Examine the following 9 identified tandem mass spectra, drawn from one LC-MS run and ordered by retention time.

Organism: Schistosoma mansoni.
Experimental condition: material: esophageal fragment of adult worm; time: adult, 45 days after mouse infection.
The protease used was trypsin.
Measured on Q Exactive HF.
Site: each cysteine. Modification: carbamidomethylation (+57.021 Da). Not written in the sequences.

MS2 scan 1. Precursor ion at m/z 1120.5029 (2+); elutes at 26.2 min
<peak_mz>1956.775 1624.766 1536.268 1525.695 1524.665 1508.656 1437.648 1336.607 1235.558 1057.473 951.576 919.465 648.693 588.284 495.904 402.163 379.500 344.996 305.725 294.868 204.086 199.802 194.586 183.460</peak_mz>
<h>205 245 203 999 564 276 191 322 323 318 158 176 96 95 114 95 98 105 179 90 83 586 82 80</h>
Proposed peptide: SENANTVSTTSNDSNSQNTIR
How sure: 90%
Competing matches: nothing close
What each peak is:
402.163  b4
919.465  y8
1235.558  y11
1336.607  y12
1437.648  y13
1524.665  y14

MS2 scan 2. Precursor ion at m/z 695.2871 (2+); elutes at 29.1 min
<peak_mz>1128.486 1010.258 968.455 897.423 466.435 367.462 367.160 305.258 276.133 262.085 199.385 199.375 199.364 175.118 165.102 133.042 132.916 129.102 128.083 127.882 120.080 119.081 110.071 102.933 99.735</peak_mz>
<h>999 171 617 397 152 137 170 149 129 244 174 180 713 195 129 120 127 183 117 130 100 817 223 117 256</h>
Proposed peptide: TCCACNTAIYR
How sure: 90%
Competing matches: nothing close
What each peak is:
133.042  Imm-C(cam)
175.118  y1
262.085  b2
897.423  y7
968.455  y8
1128.486  y9

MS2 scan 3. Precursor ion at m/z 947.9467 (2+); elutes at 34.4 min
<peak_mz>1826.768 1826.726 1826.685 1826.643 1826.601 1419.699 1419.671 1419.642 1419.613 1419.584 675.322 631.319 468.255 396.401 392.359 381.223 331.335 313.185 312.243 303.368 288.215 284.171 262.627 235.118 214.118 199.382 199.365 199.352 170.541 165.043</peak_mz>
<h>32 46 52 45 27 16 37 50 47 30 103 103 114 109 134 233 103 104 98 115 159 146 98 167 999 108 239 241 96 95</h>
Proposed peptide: VNVYNSDNASTVYSPHK
How sure: 90%
Competing matches: nothing close
What each peak is:
214.118  b2
235.118  int. PH
284.171  y2
313.185  b3
381.223  y3
468.255  y4
631.319  y5
1419.642  y13

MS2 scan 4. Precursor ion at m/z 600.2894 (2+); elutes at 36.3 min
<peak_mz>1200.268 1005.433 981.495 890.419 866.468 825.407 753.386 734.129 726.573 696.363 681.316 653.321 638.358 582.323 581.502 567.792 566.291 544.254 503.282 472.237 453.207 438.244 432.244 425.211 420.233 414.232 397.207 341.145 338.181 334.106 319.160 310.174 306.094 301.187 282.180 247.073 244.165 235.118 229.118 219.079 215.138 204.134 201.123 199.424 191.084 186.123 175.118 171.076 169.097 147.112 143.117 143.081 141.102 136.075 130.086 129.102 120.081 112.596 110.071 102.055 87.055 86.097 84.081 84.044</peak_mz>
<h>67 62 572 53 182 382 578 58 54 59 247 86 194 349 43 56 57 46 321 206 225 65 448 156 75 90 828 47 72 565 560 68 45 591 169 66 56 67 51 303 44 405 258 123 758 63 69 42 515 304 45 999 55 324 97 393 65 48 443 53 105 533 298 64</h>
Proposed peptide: SMDIDSLHPGK
How sure: 99%
Competing matches: nothing close
What each peak is:
84.081  Imm-K-NH3
86.097  Imm-L/I
110.071  Imm-H
129.102  y1-H2O
130.086  y1-NH3
147.112  y1
186.123  y2-H2O
191.084  a2
204.134  y2
219.079  b2
301.187  y3
334.106  b3
338.181  int. SLH
420.233  y4-H2O
438.244  y4
453.207  int. DSLH
638.358  y6
753.386  y7
866.468  y8
981.495  y9

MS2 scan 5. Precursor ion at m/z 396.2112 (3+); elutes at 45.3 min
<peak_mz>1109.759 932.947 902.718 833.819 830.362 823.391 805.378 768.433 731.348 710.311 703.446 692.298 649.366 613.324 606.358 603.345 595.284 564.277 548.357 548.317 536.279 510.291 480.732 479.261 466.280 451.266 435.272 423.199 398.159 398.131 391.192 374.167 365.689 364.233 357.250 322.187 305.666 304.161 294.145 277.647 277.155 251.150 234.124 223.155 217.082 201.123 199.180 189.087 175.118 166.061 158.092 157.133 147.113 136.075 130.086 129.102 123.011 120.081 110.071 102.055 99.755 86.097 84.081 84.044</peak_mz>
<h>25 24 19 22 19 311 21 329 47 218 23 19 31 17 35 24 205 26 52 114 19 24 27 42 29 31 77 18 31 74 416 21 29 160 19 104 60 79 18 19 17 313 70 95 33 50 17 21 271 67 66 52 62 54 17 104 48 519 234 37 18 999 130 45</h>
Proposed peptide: ILHIDGFSER
How sure: 99%
Competing matches: nothing close
What each peak is:
84.044  Imm-E-H2O
86.097  Imm-L/I
102.055  Imm-E
110.071  Imm-H
120.081  Imm-F
158.092  y1-NH3
175.118  y1
189.087  int. SE-CO
199.180  a2
217.082  int. SE
223.155  int. LH-CO
251.150  int. LH
304.161  y2
364.233  b3
374.167  y3-NH3
391.192  y3
423.199  int. HIDG
479.261  int. LHID
480.732  y8²⁺
595.284  y5
649.366  b6
692.298  y6-H2O
710.311  y6
805.378  y7-H2O
823.391  y7

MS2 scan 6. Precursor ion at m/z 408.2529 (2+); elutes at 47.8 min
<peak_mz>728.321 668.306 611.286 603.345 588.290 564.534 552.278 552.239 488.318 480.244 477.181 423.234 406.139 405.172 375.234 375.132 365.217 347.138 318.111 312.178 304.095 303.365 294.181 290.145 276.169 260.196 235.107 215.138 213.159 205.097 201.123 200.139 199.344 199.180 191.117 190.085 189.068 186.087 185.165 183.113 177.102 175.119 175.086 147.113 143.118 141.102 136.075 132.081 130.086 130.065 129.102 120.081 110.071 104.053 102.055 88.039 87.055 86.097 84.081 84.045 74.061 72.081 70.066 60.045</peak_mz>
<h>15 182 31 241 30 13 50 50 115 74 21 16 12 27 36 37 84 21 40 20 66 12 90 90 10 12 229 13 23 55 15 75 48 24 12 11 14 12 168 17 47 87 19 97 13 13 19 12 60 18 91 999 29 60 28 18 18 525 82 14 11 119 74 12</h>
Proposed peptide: LVDLLSR
How sure: 90%
Competing matches: nothing close
What each peak is:
60.045  Imm-S
72.081  Imm-V
86.097  Imm-L/I
88.039  Imm-D
175.119  y1
185.165  a2
213.159  b2
375.234  y3
488.318  y4
603.345  y5
Apparently also in the isolation window: FGMDAFK/2 at m/z 408.19, with y1 147.113, b2 205.097, y2 294.181, y3 365.217, y4 480.244, y5 611.286, y6 668.306

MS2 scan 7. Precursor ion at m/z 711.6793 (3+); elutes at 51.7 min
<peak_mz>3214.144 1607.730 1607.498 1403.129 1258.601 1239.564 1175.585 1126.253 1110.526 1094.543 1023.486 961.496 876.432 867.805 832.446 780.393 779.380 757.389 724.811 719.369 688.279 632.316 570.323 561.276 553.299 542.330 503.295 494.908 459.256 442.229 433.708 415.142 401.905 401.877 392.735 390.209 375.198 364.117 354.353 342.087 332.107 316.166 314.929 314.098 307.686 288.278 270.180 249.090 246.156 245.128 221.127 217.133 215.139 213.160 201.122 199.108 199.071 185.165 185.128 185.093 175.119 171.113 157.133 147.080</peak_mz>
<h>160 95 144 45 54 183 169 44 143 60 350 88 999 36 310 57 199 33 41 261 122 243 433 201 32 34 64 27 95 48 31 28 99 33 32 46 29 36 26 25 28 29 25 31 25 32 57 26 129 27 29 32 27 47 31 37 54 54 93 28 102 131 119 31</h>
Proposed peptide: KPSTGVPTGTSEDPFAWEAR
How sure: 90%
Competing matches: nothing close
What each peak is:
175.119  y1
185.093  int. PS
199.108  b4-NH3²⁺
217.133  int. PF-CO
245.128  int. PF
246.156  y2
314.098  int. SED-H2O
316.166  int. PFA
332.107  int. SED
375.198  y3
442.229  int. PSTGV
542.330  a6
553.299  b6-NH3
561.276  y4
570.323  b6
632.316  y5
779.380  y6
876.432  y7

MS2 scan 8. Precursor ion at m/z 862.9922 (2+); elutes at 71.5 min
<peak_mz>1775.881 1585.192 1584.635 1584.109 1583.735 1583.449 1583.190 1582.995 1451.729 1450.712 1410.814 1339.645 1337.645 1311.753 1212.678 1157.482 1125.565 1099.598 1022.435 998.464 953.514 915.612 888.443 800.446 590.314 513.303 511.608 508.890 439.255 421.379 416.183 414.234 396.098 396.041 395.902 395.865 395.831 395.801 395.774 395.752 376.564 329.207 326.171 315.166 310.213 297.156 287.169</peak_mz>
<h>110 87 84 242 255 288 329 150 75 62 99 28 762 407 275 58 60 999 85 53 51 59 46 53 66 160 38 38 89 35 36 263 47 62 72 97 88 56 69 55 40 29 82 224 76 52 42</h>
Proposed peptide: NSLVVIPDALIEQSVK
How sure: 90%
Competing matches: nothing close
What each peak is:
287.169  a3
297.156  b3-H2O
310.213  int. VIP
315.166  b3
326.171  int. IPD
414.234  b4
513.303  b5
590.314  y5
1099.598  y10
1212.678  y11
1311.753  y12
1410.814  y13

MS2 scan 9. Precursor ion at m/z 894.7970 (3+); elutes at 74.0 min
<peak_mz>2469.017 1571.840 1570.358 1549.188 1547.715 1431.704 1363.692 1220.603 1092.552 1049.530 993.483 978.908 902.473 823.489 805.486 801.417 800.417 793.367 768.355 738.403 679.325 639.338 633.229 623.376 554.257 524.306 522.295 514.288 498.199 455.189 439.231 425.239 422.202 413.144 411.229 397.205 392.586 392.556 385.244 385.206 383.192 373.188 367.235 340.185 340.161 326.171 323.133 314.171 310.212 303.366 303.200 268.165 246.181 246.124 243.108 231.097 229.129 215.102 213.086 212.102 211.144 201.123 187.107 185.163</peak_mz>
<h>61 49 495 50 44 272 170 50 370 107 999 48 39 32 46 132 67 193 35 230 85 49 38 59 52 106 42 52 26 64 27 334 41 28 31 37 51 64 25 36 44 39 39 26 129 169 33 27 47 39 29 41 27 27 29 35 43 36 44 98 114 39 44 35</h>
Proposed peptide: VALTEPLVDVVDPNQVVTNCCLVK
How sure: 90%
Competing matches: nothing close
What each peak is:
246.181  y2
310.212  int. PLV
314.171  int. VDV
340.161  int. PNQ
340.185  int. EPL
367.235  b4-H2O
373.188  int. CLV
385.244  b4
425.239  int. PLVD
439.231  int. PNQV
455.189  int. DPNQ
514.288  b5
524.306  int. PLVDV
623.376  int. PLVDVV
679.325  y5
793.367  y6
805.486  b8-H2O
823.489  b8
993.483  y8
1092.552  y9
1220.603  y10
1431.704  y12